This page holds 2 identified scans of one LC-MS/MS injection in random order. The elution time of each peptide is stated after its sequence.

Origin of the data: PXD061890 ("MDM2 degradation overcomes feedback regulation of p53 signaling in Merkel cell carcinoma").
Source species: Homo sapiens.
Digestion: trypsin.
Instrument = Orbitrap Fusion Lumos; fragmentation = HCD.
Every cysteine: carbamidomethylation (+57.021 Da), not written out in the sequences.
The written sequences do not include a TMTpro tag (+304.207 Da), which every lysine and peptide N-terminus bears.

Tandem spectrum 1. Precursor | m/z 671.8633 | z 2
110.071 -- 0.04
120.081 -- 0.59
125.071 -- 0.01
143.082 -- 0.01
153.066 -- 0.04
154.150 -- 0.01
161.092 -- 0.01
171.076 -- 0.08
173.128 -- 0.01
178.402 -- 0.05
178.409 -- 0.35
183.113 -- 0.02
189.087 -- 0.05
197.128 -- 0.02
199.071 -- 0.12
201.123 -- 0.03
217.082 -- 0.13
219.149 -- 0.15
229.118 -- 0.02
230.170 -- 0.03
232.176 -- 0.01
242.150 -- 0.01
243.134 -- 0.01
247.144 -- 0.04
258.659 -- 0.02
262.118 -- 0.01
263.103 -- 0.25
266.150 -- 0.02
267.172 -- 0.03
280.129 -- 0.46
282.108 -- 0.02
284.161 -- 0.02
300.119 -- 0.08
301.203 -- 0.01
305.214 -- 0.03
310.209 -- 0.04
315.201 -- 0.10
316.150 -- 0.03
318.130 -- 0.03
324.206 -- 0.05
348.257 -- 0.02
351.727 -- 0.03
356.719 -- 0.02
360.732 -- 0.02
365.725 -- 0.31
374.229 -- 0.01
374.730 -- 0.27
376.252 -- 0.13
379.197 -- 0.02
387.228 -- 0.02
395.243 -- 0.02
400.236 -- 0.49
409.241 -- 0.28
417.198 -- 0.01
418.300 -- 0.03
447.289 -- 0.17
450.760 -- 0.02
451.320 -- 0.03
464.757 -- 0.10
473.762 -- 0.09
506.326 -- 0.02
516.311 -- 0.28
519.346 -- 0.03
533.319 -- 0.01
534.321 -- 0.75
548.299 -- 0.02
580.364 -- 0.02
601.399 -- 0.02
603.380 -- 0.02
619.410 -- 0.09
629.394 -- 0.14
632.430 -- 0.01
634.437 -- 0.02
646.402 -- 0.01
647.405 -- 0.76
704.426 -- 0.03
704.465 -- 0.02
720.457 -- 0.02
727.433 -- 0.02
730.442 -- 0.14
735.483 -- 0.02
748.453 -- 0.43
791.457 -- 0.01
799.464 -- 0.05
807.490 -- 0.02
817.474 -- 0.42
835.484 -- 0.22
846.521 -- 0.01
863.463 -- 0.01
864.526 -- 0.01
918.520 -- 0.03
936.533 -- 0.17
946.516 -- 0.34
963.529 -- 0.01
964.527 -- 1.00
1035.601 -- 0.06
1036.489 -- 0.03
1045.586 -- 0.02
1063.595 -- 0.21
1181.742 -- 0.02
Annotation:
ion	m/z
y_2 +FN	280.129
y_3 +V	379.197
b_1 +A	376.252
b_2 +A	447.289
b_3 +S	534.321
b_4 +I	647.405
b_5 +T	748.453
b_6 +S	835.484
b_7 +E	964.527
b_8 +V	1063.595
y_2-H2O	262.118
y_2-NH3	263.103
b_3-H2O	516.311
b_4-H2O	629.394
b_5-H2O	730.442
b_6-H2O	817.474
b_7-H2O	946.516
b_8-H2O	1045.586
a_1	348.257
a_3	506.326
a_4	619.410
a_5	720.457
a_6	807.490
a_7	936.533
a_8	1035.601
TS-CO internal	161.092
TS-H2O internal	171.076
SI-CO internal	173.128
SI-H2O internal	183.113
TS internal	189.087
SE-H2O internal	199.071
SI internal	201.123
SE internal	217.082
VF-CO internal	219.149
EV internal	229.118
VF internal	247.144
TSE-H2O internal	300.119
SEV internal	316.150
TSE internal	318.130
TSEV internal	417.198
imm. F	120.081
tag ion	305.214
Peptide candidates:
1. AASITSEVFN 99%
Retention time: 49.5 min

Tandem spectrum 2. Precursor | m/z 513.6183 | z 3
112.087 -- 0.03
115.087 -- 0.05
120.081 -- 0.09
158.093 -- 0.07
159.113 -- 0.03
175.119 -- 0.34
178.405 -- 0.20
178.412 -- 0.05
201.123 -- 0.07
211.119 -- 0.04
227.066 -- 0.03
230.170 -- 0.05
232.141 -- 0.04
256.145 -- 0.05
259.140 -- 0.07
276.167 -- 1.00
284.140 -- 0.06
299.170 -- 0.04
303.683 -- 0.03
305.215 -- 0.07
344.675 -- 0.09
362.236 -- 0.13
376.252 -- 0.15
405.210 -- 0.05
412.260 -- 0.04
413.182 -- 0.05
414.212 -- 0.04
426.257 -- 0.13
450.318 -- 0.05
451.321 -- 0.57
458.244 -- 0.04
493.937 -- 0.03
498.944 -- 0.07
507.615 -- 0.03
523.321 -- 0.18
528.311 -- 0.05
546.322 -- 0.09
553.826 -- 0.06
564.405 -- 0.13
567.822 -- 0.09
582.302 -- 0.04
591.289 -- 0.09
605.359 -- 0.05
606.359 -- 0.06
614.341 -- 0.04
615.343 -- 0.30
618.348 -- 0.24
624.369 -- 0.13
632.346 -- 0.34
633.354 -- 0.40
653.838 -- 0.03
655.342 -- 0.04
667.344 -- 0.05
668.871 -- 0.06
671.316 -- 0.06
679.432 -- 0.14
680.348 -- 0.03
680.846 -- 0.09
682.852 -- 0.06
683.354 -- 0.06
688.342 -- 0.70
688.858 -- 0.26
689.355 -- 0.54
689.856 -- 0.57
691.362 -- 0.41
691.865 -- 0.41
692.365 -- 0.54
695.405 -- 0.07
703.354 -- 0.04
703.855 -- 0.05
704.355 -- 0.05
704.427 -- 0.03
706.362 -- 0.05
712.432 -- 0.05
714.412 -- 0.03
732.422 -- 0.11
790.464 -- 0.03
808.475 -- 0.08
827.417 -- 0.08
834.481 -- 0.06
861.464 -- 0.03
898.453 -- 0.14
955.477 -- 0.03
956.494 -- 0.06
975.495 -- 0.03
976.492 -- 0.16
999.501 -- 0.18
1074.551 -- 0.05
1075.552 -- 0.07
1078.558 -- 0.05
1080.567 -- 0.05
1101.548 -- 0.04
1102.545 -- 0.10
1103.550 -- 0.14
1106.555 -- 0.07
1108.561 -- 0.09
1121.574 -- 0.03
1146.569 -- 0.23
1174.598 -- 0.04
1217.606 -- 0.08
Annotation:
ion	m/z
y_1 +R	175.119
y_2 +T	276.167
y_3 +E	405.210
y_4 +W	591.289
y_5 +P	688.342
y_5^2	344.675
y_7^2 +AR	458.244
y_9^2 +FT	582.302
b_1 +A	376.252
b_2 +F	523.321
b_3 +T	624.369
b_4 +A	695.405
b_5^2 +R	426.257
b_7^2 +PW	567.822
b_8^2 +E	632.346
y_1-NH3	158.093
y_2-NH3	259.140
y_5-NH3	671.316
y_6-NH3	827.417
y_6-NH3^2	414.212
y_7-NH3	898.453
y_8-NH3	999.501
y_9-NH3	1146.569
b_3-H2O	606.359
b_5-NH3	834.481
prec-H2O^3	507.615
PWE internal	413.182
imm. R-NH3	112.087
imm. F	120.081
tag ion	305.215
Peptide candidates:
1. AFTARPWETR 99%
Retention time: 25.3 min